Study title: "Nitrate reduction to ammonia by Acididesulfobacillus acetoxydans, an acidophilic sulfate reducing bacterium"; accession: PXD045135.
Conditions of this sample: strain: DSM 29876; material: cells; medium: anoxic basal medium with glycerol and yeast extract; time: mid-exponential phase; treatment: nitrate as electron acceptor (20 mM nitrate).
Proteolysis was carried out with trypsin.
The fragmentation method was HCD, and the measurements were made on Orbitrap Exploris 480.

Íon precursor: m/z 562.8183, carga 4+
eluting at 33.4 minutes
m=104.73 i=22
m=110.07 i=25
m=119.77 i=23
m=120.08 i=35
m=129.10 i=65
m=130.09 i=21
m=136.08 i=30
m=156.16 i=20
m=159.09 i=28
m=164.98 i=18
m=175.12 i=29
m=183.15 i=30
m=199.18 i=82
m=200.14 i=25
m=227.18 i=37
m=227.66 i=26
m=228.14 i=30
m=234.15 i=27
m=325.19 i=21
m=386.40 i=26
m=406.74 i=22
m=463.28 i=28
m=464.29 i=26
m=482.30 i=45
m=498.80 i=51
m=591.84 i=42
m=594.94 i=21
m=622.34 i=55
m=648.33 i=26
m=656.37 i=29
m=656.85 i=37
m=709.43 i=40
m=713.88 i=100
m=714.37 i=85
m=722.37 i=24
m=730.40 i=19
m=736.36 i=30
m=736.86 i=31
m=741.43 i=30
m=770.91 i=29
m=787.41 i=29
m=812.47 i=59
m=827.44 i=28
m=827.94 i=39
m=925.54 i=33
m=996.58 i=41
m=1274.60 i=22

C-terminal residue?
K, that is, lysine.

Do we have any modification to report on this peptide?
Nope.

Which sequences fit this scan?
LLGTPLNLDEWALAHELKSK - near certain

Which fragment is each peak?
110.07 Imm-H | 129.10 y1-H2O+ | 130.09 y1-NH3+ | 159.09 Imm-W | 199.18 a2+ | 200.14 int LN-CO | 227.18 b2+ | 228.14 int LN | 234.15 y2+ | 325.19 int PLN | 406.74 y7++ | 463.28 y8++ | 464.29 b5-H2O+ | 482.30 b5+ | 498.80 y9++ | 591.84 y10++ | 656.37 y11++ | 709.43 b7+ | 713.88 y12++ | 741.43 y6+ | 812.47 y7+ | 827.44 y14++ | 827.94 y14++ isotope | 925.54 y8+ | 996.58 y9+

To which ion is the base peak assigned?
The peak at m/z 713.88 comes from y12++, that is, the last 12 residues (DEWALAHELKSK), charge 2+.